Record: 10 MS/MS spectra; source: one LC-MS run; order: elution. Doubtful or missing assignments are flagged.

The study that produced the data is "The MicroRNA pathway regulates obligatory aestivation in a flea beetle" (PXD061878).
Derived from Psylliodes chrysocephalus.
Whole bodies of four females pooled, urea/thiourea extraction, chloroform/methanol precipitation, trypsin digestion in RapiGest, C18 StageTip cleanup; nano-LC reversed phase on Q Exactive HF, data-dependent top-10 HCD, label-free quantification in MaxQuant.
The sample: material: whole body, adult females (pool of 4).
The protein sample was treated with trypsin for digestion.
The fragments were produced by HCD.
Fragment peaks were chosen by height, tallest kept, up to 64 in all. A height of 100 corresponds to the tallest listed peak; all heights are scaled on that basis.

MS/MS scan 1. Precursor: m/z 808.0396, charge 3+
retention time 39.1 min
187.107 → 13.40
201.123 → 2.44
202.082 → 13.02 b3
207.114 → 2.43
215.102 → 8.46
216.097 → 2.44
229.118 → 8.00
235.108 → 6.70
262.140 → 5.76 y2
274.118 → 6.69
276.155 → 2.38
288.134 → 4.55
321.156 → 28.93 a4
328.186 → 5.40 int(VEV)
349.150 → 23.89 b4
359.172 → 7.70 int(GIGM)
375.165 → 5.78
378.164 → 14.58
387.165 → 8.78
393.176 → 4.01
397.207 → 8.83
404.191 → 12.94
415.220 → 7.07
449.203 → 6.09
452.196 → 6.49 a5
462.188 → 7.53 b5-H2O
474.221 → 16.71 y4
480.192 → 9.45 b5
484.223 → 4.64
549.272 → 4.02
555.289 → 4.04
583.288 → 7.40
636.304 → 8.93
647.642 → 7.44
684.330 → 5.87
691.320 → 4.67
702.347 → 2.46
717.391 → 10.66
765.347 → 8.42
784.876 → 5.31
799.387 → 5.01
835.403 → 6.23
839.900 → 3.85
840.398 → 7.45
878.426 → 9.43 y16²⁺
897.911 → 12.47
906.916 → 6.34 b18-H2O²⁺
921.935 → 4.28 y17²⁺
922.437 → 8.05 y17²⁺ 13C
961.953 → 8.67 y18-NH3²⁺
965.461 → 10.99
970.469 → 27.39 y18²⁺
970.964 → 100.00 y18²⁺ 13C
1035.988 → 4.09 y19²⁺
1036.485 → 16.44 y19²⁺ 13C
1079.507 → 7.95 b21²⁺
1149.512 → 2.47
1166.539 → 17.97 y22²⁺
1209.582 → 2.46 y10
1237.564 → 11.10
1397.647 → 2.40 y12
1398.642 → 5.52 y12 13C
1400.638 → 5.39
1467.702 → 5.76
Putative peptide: SGGFMPSSTGIGMHVEVRDPDDK picked at isotope +3
Conf.: strong
Lower-ranked matches: n/a
Source protein: GOLD domain-containing protein (PSYICH_LOCUS6329, A0A9P0CWM2) | Protein positions: 58-80

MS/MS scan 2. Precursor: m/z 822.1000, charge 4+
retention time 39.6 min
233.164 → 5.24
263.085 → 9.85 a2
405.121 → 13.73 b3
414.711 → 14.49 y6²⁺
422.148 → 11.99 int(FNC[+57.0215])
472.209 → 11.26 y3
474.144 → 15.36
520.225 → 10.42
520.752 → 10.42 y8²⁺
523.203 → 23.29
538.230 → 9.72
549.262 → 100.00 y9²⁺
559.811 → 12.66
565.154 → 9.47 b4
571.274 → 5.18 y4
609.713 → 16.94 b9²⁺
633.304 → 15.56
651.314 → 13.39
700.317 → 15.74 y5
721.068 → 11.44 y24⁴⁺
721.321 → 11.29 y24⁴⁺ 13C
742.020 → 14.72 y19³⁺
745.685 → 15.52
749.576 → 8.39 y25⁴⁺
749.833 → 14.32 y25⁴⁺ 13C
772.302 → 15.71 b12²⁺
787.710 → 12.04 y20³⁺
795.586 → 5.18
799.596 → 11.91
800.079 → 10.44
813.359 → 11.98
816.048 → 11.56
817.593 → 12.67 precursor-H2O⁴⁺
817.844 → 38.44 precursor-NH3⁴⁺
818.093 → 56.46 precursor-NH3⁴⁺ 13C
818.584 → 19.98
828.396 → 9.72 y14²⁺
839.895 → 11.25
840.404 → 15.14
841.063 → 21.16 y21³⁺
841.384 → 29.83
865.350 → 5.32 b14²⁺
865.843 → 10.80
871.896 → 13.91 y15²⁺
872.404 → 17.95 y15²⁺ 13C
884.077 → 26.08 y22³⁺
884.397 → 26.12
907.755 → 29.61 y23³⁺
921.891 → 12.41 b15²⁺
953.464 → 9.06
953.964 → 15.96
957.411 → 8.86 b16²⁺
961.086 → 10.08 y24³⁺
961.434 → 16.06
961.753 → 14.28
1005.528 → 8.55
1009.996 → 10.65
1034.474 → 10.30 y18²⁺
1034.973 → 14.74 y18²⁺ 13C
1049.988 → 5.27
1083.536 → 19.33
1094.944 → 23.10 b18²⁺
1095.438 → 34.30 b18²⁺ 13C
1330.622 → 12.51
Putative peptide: C[+39.9949]FNC[+57.0215]AEC[+57.0215]HRPLDSVLAC[+57.0215]DGPDKEVHC[+57.0215]R
Conf.: moderate
Lower-ranked matches: n/a

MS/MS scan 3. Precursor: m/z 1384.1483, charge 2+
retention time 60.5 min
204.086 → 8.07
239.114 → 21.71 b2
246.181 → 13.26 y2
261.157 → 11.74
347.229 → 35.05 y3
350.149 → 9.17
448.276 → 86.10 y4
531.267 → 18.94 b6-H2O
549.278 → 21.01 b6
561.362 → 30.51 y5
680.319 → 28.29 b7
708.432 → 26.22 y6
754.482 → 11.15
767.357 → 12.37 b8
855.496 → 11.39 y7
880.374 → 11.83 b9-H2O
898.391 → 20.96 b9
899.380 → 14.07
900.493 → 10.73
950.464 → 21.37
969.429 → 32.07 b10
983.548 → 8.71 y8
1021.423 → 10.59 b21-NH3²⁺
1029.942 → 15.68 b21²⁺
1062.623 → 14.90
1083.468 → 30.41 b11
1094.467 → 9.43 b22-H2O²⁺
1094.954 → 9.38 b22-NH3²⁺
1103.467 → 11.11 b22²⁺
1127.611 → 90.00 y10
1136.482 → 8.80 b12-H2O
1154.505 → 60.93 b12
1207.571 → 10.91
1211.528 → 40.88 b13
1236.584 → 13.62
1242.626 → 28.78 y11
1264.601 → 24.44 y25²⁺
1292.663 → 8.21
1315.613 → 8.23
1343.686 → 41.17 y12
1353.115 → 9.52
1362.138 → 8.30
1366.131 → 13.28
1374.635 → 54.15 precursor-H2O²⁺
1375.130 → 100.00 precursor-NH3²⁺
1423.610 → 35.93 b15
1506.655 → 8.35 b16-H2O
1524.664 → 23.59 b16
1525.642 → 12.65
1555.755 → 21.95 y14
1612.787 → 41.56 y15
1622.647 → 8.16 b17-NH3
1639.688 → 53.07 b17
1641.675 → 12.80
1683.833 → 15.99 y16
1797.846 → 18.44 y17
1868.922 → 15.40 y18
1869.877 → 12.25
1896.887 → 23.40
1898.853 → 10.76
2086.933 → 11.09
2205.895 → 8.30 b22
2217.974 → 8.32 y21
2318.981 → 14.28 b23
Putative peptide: HTGPGVMSMANAGPDTN[+0.9840]GSQFFITTVK picked at isotope +1
Conf.: strong
Lower-ranked matches: n/a
Source protein: Peptidyl-prolyl cis-trans isomerase (PSYICH_LOCUS8913, A0A9P0D042) | Protein positions: 133-159

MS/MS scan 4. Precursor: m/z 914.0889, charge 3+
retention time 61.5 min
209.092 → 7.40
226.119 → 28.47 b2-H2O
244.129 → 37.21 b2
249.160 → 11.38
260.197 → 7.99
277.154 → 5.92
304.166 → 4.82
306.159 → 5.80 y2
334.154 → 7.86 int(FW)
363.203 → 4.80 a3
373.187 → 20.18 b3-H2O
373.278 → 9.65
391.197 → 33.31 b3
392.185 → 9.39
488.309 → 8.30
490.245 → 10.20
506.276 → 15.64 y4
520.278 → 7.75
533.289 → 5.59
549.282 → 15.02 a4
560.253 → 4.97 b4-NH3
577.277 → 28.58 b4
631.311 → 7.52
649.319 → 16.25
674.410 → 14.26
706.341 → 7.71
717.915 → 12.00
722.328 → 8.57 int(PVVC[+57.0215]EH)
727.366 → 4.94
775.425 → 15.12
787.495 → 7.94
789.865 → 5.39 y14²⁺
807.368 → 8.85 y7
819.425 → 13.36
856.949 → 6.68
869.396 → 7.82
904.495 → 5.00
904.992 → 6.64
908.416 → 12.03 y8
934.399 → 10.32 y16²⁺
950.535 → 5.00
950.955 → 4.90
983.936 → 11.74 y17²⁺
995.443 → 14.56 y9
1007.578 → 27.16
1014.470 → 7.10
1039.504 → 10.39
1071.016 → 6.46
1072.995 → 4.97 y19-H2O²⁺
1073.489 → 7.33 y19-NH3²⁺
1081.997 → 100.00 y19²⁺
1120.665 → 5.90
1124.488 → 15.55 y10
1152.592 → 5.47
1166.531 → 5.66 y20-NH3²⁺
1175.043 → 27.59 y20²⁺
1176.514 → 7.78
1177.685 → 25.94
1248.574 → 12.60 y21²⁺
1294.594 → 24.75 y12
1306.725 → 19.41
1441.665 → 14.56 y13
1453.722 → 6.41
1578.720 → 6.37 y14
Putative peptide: DKFWPVVC[+57.0215]EHFGIESTGEDISMR picked at isotope +1
Conf.: very strong
Lower-ranked matches: n/a
Source protein: NADPH--cytochrome P450 reductase (PSYICH_LOCUS1634, A0A9P0CGC0) | Protein positions: 244-266

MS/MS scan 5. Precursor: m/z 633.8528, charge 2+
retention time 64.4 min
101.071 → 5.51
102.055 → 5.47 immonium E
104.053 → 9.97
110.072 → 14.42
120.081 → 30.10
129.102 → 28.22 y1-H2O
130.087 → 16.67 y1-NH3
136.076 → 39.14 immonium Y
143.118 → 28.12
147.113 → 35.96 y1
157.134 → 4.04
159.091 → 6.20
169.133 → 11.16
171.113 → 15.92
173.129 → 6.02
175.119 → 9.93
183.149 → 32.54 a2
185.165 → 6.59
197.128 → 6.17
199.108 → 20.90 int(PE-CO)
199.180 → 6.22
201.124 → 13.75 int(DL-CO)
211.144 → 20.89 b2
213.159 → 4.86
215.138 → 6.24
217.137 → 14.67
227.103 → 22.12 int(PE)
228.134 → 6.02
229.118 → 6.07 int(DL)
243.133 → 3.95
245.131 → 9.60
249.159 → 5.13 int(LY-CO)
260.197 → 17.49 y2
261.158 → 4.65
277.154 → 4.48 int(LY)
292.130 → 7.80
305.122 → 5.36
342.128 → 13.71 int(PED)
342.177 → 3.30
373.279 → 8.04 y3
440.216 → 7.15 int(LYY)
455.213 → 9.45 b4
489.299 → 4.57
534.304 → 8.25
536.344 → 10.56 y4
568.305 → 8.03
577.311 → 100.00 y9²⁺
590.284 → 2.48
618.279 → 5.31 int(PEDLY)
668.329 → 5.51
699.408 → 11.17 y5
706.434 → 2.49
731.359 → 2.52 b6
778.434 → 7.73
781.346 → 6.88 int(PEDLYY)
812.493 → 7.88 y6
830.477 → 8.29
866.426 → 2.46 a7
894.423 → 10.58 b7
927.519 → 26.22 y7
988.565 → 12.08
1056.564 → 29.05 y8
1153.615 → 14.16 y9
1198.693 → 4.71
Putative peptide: LPEDLYYLIK
Conf.: very strong
Lower-ranked matches: n/a
Mass error: +0.2 ppm | Source protein: Small ribosomal subunit protein uS15 (PSYICH_LOCUS7398, A0A9P0CWC8) | Protein positions: 84-93 | Cleavage: one end was not made by the enzyme

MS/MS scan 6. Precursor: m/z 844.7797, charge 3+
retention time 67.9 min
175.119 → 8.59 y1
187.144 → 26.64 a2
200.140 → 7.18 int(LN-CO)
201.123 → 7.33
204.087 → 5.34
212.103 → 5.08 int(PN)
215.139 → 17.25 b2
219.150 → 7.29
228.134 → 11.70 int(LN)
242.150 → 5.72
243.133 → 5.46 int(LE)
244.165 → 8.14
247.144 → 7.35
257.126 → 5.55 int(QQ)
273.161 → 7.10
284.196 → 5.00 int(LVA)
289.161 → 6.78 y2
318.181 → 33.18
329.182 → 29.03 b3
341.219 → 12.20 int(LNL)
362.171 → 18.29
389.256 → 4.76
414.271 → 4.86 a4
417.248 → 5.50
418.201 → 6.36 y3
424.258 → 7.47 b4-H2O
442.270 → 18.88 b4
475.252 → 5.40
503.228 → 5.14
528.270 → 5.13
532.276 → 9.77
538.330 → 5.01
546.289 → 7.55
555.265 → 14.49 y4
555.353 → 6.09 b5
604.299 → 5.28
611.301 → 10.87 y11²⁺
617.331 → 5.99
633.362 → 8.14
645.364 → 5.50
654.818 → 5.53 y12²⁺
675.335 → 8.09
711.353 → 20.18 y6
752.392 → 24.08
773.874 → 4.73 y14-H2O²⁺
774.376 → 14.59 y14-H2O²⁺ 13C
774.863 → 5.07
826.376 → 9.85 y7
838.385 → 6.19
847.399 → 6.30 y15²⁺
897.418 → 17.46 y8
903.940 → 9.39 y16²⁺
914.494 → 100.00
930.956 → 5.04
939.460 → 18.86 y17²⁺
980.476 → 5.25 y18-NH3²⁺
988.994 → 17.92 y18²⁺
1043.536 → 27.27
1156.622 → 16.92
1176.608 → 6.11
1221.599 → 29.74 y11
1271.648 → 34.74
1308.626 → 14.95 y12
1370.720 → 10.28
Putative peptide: TLNLLVALEQQSPNIADGVHENR picked at isotope +1
Conf.: very strong
Lower-ranked matches: n/a
Source protein: S-adenosylmethionine synthase (PSYICH_LOCUS13499, A0A9P0D1E4) | Protein positions: 112-134

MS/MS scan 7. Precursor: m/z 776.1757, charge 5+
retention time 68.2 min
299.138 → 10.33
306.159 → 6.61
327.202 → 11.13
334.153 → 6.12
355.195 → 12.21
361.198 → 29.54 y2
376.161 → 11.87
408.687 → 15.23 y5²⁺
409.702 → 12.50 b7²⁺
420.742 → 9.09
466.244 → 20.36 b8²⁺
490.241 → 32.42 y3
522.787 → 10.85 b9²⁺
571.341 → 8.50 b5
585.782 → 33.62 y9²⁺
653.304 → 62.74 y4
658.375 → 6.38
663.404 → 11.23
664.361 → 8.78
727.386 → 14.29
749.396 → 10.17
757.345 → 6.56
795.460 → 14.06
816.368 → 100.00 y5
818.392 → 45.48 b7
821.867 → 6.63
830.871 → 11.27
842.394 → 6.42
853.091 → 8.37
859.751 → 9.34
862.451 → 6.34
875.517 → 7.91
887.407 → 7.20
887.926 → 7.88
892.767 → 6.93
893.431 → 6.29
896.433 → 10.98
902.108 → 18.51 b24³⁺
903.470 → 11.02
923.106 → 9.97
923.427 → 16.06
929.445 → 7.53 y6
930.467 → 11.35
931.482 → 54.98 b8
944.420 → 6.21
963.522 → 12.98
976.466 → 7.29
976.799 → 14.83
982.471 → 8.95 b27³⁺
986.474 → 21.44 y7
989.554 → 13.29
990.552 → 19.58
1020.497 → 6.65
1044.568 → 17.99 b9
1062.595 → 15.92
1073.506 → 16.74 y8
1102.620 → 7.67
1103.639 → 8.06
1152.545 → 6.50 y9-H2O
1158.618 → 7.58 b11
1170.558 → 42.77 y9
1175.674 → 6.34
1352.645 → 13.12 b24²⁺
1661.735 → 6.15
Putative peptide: RPFGISC[+57.0215]LIGGFDDDGKPHLYQTEPSGIYYEWR picked at isotope +3
Conf.: strong
Lower-ranked matches: n/a
Source protein: Proteasome subunit alpha type (PSYICH_LOCUS9129, A0A9P0CYY3) | Protein positions: 127-159

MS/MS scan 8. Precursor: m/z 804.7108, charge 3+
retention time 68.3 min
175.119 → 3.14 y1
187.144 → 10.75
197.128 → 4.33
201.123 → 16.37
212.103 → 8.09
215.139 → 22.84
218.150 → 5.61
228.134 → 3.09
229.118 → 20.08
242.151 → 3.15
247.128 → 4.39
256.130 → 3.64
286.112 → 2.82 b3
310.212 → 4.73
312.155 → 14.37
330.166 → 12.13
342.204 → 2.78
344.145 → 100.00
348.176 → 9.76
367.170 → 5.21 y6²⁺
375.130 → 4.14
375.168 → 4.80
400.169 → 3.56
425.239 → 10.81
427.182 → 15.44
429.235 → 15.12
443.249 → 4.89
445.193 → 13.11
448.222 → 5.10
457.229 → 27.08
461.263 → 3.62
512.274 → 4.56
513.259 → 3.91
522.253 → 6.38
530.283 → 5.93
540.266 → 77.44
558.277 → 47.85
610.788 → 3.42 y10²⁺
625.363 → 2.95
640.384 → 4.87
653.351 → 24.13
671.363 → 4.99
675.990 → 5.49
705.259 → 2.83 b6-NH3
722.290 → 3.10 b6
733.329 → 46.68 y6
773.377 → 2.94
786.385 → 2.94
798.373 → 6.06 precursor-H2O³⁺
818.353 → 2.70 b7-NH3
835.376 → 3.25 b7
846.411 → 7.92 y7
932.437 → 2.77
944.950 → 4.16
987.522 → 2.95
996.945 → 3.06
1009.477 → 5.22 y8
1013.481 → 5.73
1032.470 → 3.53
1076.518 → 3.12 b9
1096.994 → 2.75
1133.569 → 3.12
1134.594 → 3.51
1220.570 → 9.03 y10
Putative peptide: NGNYC[+57.0215]ILQIDPNYIPNSMER picked at isotope +1
Conf.: strong
Lower-ranked matches: n/a
Source protein: Bifunctional purine biosynthesis protein ATIC (PSYICH_LOCUS1701, A0A9P0CFK2) | Protein positions: 361-380

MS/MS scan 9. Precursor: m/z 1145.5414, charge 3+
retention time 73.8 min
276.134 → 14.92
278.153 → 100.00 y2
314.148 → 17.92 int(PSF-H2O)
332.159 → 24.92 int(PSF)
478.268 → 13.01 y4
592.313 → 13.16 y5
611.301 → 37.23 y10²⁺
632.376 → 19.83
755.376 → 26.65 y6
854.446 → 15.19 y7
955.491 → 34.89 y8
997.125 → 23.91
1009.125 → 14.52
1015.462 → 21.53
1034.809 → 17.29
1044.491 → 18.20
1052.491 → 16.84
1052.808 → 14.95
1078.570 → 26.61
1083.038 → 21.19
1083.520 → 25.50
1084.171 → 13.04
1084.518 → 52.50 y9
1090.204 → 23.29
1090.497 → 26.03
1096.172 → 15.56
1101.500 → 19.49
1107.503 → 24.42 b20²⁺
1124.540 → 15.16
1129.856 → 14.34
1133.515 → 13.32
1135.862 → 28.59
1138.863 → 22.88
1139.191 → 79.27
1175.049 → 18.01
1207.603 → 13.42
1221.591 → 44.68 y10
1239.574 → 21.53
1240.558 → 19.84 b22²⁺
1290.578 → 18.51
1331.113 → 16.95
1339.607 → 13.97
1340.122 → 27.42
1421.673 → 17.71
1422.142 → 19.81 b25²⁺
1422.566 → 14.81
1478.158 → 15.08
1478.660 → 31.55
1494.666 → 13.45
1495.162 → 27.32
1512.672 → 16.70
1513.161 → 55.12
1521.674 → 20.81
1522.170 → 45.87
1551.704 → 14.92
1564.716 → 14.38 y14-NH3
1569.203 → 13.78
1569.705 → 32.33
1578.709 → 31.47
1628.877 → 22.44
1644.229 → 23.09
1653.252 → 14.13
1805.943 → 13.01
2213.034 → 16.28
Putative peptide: FRCPEALFQPSFLGMESCGIHETVYNSIMK
Conf.: strong
Lower-ranked matches: n/a
Mass error: +1.6 ppm

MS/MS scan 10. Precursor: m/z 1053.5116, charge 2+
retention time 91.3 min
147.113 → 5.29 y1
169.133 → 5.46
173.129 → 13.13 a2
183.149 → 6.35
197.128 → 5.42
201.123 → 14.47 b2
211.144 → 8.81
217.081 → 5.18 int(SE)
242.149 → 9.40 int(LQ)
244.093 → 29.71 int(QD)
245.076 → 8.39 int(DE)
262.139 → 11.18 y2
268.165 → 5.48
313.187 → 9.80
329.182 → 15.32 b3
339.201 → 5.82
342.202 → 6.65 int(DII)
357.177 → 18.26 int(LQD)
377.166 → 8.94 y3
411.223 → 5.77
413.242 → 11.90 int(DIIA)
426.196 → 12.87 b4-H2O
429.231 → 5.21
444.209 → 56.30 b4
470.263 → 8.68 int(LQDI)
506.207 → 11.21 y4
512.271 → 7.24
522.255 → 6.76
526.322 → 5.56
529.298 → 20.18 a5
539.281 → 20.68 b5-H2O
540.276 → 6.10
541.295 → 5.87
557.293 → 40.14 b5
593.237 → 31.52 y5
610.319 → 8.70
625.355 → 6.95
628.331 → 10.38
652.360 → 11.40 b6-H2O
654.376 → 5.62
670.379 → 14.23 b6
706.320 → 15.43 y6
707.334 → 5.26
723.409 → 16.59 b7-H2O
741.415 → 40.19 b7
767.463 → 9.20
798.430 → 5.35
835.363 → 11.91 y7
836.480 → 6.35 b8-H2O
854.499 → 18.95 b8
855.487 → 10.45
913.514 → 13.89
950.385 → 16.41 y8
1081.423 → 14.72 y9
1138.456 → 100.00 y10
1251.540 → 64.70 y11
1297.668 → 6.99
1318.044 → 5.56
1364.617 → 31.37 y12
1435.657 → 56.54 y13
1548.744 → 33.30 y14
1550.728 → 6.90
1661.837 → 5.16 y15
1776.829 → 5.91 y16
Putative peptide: SLQDIIAILGMDELSEDDK picked at isotope +1
Conf.: strong
Lower-ranked matches: n/a
Source protein: ATP synthase subunit beta (PSYICH_LOCUS10510, A0A9P0GE64) | Protein positions: 423-441